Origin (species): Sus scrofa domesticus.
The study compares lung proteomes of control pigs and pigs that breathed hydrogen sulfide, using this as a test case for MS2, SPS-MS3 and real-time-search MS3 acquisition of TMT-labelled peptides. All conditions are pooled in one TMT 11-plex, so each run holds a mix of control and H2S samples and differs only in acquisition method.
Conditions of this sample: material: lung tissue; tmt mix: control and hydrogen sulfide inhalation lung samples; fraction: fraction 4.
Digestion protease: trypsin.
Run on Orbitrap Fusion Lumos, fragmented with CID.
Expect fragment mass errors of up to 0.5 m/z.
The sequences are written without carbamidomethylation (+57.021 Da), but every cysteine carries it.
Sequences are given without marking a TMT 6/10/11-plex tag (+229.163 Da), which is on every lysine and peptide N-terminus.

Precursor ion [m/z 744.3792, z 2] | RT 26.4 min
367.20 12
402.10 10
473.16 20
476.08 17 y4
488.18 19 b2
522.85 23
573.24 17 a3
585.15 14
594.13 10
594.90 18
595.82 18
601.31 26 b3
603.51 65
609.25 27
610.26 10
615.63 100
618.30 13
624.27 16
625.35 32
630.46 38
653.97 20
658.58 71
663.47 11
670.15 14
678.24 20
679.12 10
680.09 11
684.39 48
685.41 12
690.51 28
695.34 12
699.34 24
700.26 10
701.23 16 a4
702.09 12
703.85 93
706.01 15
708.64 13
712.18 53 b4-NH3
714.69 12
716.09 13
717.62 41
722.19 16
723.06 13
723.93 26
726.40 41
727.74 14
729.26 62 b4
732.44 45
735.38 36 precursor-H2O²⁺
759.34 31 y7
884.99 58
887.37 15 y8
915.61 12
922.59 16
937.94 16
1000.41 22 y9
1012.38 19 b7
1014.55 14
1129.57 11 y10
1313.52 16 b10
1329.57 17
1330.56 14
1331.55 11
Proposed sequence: EEIQPGETAER [high]
Formula: C59[13C]4H103N16[15N]O24; Calculated monoisotopic mass: 1486.7466 Da; Mass error: -1.9 ppm; Intensity explained: 23%; Neutral mass: 1486.744 Da; Order taken from the database: P5-E7, T8-E10